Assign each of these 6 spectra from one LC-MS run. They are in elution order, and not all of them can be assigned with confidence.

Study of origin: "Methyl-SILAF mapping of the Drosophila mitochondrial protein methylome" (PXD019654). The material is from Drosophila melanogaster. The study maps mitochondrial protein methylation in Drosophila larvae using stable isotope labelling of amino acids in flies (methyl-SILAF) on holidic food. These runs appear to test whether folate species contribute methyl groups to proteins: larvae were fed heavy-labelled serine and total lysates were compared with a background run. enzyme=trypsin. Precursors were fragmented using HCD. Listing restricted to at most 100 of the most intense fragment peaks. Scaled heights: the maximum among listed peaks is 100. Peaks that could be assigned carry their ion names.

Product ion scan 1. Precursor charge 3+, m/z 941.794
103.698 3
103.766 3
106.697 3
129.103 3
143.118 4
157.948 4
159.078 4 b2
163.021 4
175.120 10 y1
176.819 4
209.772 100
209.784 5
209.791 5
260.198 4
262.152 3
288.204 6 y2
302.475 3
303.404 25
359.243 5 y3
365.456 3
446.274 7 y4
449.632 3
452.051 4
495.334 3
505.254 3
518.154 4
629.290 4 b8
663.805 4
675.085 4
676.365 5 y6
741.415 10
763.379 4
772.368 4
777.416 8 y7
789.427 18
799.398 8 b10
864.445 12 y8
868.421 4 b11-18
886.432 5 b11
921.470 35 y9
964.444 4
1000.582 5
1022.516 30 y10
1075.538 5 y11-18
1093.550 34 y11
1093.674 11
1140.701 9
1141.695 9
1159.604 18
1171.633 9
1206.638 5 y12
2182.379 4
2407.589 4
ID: ASTGSGPAGLSGGGPSSGSSGIATGSTTESALR isolated at M+1 (prob. 0.90)

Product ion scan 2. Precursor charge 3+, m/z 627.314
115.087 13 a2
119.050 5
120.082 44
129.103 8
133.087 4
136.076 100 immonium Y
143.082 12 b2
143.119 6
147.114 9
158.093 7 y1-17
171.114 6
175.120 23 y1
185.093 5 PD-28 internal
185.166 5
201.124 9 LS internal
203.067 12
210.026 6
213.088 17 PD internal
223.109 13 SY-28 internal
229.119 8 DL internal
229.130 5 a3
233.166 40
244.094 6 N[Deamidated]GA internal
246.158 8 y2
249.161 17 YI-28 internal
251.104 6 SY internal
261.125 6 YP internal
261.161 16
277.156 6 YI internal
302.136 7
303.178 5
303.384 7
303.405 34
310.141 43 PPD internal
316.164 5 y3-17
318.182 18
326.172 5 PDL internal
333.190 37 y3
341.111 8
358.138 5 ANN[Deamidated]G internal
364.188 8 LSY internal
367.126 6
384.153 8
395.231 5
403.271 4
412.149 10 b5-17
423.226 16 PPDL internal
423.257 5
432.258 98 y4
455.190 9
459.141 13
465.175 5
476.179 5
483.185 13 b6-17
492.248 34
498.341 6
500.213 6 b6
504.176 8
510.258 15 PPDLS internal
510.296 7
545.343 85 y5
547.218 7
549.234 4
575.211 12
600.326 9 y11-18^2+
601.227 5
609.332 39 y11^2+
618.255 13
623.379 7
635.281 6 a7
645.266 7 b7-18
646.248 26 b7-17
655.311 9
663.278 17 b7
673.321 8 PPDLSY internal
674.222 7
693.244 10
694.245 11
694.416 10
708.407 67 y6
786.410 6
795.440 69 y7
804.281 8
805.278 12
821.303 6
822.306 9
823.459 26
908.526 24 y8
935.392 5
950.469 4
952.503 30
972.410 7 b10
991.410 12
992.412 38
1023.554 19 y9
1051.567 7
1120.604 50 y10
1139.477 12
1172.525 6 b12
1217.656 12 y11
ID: AANN[Deamidated]GAYPPDLSYIVSAR (prob. 0.65) / AAN[Deamidated]NGAYPPDLSYIVSAR (prob. 0.35)
These differ only in where the modification sits.

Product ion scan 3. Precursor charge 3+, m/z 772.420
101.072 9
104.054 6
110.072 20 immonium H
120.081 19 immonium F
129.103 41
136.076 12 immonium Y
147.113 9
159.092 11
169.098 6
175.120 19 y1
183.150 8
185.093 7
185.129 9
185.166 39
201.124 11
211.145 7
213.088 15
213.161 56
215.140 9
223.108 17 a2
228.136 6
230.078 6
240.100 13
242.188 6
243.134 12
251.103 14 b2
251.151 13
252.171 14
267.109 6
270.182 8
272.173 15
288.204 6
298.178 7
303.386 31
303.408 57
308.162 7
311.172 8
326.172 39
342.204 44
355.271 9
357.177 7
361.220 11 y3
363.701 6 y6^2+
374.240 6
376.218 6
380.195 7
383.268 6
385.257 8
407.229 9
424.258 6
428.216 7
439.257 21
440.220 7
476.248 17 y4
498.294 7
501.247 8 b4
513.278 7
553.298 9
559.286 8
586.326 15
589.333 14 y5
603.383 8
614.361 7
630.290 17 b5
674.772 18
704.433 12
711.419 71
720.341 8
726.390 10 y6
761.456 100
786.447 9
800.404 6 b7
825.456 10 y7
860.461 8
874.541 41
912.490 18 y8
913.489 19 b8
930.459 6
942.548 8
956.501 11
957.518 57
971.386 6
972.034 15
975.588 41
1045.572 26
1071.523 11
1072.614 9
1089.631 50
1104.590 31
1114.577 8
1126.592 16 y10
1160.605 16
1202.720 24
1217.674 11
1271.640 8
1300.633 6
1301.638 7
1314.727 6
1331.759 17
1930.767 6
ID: SYLHELGIFKDVSVHIDVSR isolated at M+1 (prob. 0.99)

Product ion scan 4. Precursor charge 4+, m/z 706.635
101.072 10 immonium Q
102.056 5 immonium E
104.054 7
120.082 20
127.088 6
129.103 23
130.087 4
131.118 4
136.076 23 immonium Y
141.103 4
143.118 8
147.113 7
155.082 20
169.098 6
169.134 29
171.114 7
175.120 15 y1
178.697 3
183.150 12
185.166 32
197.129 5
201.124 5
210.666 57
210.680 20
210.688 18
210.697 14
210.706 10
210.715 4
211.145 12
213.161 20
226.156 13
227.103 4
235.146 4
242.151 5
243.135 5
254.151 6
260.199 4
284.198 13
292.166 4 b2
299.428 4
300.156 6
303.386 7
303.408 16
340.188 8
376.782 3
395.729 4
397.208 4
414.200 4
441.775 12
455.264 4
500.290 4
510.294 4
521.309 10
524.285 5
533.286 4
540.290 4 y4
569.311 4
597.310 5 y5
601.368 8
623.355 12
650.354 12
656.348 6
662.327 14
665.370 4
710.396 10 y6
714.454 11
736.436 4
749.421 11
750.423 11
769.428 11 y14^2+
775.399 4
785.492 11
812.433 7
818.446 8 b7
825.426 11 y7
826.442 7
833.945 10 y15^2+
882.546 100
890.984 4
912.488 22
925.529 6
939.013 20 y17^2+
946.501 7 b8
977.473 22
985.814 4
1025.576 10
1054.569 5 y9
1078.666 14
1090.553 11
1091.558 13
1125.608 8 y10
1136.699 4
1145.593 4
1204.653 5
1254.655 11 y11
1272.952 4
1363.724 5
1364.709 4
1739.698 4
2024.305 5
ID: YKNEGLLQPLEGLIEATKDLGHIDR isolated at M+1 (prob. 0.90)

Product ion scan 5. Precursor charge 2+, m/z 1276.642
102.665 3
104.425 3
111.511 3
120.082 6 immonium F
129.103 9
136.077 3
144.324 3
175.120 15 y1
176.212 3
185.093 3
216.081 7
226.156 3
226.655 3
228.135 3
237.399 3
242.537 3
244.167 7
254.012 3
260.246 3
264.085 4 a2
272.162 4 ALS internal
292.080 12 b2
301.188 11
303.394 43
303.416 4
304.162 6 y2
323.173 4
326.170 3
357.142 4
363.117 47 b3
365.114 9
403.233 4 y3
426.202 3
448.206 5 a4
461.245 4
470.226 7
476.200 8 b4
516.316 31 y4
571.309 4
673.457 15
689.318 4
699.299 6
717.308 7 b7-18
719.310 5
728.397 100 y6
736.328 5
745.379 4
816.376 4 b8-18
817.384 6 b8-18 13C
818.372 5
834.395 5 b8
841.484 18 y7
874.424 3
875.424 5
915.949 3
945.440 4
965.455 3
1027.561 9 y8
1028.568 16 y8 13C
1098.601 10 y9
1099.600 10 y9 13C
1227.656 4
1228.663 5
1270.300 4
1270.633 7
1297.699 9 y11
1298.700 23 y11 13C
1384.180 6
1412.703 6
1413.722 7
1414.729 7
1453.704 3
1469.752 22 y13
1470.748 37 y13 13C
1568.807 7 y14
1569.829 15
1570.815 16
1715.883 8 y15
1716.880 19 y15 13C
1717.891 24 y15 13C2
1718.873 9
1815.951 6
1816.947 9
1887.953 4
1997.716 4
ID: C[Carbamidomethyl]MALSTAVFVGDAQAWIPDLVER isolated at M+3 (prob. 0.90) / C[Carbamidomethyl]MALSTAVFVGDAQ[Deamidated]AWIPDLVER isolated at M+2 (prob. 0.10)
Deamidation and a 13C precursor both add about 1 Da.

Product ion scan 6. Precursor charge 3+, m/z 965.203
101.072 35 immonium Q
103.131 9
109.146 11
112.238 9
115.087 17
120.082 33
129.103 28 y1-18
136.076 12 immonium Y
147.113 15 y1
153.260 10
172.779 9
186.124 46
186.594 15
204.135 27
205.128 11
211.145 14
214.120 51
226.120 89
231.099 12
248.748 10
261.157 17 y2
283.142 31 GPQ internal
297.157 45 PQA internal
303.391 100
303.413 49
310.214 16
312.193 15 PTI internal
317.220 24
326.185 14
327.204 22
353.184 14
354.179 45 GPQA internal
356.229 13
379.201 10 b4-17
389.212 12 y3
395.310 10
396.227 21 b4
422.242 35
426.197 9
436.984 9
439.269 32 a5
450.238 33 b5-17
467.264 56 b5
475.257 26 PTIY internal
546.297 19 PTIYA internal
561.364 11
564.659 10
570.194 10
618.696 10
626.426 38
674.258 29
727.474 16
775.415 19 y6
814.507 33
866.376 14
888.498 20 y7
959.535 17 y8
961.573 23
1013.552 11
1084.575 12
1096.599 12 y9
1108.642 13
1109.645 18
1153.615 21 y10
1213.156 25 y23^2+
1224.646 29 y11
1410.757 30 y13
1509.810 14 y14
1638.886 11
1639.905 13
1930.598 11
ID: LGPQAPTIYAIEGAVSVAGHALSWLQNK isolated at M+2 (prob. 0.90)